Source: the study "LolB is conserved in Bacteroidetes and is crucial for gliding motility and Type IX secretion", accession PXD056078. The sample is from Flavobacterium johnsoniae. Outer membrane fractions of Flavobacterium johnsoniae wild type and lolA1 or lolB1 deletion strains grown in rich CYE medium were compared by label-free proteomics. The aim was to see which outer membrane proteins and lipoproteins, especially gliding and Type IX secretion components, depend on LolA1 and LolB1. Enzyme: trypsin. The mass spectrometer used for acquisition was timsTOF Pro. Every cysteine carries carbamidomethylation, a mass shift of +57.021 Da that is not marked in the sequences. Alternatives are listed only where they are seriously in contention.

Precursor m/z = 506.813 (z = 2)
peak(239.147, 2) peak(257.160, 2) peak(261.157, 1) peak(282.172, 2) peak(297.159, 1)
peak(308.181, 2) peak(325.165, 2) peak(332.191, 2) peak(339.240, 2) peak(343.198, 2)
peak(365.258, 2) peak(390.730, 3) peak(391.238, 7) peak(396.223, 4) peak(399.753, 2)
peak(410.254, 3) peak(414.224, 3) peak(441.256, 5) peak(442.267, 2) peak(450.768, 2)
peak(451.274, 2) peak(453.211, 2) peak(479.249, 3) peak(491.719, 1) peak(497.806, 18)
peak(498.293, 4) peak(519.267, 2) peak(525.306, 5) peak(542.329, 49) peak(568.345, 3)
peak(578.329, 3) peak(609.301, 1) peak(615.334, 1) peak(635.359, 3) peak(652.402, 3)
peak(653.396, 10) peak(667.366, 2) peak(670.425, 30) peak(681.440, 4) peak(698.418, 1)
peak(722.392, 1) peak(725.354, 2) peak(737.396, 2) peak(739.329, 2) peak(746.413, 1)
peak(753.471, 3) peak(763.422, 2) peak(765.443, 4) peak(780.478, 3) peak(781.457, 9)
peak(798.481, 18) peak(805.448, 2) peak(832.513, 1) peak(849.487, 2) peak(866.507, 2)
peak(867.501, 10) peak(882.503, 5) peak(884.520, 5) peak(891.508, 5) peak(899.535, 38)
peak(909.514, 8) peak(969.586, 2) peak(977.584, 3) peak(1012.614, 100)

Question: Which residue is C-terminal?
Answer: Lysine (K)

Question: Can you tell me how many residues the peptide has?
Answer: 9 residues.

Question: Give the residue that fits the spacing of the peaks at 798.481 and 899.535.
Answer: The peaks are 101.054 apart, matching threonine (T) with residue mass 101.048.

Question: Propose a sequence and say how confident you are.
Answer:
1. LTQKPIANK	secure

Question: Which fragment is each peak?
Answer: 261.157 (y_2) | 332.191 (y_3) | 542.329 (y_5) | 670.425 (y_6) | 798.481 (y_7) | 399.753 (y_7^2+) | 899.535 (y_8) | 343.198 (b_3) | 568.345 (b_5) | 681.440 (b_6) | 866.507 (b_8) | 525.306 (y_5-17) | 653.396 (y_6-17) | 781.457 (y_7-17) | 391.238 (y_7-17^2+) | 882.503 (y_8-17) | 441.256 (y_8-18^2+) | 849.487 (b_8-17) | 497.806 (p-18^2+) | 498.293 (p-17^2+) | 1012.614 (p) | 257.160 (QK internal) | 339.240 (KPI internal) | 396.223 (PIAN internal)

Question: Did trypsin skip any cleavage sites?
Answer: No missed sites.